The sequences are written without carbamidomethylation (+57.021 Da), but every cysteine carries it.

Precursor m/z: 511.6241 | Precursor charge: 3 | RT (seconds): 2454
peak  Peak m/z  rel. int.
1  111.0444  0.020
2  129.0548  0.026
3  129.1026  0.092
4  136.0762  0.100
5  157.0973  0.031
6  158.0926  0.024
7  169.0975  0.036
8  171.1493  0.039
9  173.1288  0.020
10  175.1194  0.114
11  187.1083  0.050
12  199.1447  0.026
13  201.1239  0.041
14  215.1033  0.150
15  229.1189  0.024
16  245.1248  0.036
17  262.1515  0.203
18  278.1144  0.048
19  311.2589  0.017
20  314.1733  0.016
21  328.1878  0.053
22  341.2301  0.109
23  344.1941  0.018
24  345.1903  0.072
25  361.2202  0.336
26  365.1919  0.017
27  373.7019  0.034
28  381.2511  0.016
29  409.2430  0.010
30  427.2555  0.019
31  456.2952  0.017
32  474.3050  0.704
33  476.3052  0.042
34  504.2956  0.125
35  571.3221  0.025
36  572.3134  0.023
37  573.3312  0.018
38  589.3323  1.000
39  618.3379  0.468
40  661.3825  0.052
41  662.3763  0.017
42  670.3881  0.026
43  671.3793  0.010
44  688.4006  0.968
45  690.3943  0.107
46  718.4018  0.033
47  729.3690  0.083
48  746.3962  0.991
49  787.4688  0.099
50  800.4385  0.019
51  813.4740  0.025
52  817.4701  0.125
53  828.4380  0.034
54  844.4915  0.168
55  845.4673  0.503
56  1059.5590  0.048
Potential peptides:
  RALYNAGVVDLVSR (prob. 0.99)
Elemental formula: C67H113N21O20
Theoretical neutral mass: 1531.8471 Da
Mass error: +2.2 ppm
Protein: E3 ubiquitin-protein ligase MYLIP (MYLIP, Q8WY64)
Protein positions: 328-341
Precursor neutral mass: 1531.850 Da
Fragment annotation: internal GV-CO at 129.1026 | imm. Y at 136.0762 | internal GV at 157.0973 | y1-NH3 at 158.0926 | internal VS-H2O at 169.0975 | internal VV-CO at 171.1493 | y1 at 175.1194 | internal VS at 187.1083 | internal VV at 199.1447 | internal DL-CO at 201.1239 | internal VD at 215.1033 | internal DL at 229.1189 | y2-NH3 at 245.1248 | y2 at 262.1515 | internal YN at 278.1144 | internal VVD at 314.1733 | internal VDL at 328.1878 | b3 at 341.2301 | y3-NH3 at 344.1941 | b6++ at 345.1903 | y3 at 361.2202 | b7-NH3++ at 365.1919 | b7++ at 373.7019 | internal VVDL at 427.2555 | y4-H2O at 456.2952 | y4 at 474.3050 | b4 at 504.2956 | y5-H2O at 571.3221 | y5 at 589.3323 | b5 at 618.3379 | y6-H2O at 670.3881 | y6-NH3 at 671.3793 | y6 at 688.4006 | a7 at 718.4018 | b7-NH3 at 729.3690 | b7 at 746.3962 | y7 at 787.4688 | a8 at 817.4701 | b8-NH3 at 828.4380 | y8 at 844.4915 | b8 at 845.4673 | b10 at 1059.5590

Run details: The sample under study is from Homo sapiens. The protease used was trypsin. How were the ions fragmented? By HCD.